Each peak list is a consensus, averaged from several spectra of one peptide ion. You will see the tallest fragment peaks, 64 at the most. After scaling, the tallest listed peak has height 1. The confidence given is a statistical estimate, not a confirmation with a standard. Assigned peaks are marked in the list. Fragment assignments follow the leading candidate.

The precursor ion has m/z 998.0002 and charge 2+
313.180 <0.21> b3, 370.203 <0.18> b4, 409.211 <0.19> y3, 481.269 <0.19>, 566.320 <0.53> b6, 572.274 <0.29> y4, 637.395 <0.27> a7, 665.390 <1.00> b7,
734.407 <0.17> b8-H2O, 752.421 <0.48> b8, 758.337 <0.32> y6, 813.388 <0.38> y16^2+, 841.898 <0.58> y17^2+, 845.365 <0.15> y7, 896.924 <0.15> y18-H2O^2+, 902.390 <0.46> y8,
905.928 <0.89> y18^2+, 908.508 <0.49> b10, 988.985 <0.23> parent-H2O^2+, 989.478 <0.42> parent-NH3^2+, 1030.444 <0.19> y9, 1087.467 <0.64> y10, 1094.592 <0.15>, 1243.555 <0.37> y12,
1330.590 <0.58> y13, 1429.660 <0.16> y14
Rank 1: AIQGPVVSGVGQGSGEYFSR [firm, 99%]
Modifications: none; Theoretical neutral mass: 1993.9858 Da; Explained intensity: 96%; Order taken from the database: A1-I2, P5-V6, G9-V10, G15-E16, F18-R20

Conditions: Derived from Zea mays. Fragmentation | CID.